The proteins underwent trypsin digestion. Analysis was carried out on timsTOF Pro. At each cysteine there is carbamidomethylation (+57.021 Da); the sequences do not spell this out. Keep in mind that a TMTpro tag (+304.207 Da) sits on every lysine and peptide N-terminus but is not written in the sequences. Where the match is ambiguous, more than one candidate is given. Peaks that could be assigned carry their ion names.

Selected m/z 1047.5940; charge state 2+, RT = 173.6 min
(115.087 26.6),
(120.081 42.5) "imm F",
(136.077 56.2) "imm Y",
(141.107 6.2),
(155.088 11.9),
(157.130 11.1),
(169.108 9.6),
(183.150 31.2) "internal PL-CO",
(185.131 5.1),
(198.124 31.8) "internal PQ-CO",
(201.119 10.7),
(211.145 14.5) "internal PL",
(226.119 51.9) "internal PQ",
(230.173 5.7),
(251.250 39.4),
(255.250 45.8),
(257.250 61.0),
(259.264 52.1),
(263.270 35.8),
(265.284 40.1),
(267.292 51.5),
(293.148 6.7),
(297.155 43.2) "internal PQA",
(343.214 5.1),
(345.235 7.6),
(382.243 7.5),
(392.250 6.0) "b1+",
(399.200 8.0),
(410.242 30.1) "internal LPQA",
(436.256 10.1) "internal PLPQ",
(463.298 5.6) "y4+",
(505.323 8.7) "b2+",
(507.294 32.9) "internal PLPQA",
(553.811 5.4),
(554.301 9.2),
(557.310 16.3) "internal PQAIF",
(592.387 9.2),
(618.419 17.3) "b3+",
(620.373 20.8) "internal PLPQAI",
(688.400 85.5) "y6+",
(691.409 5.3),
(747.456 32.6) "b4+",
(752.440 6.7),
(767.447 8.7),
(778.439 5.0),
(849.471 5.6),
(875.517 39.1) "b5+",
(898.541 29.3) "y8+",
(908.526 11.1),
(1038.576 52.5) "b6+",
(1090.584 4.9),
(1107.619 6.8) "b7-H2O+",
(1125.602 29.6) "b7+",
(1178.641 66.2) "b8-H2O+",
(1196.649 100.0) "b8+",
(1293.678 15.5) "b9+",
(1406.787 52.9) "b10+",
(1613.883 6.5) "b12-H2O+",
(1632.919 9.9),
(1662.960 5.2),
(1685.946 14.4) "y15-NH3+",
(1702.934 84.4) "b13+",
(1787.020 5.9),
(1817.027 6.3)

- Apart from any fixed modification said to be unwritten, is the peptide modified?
  No, there is none to report.

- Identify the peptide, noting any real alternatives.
  SLIEQYSAPLPQAIFL (99%)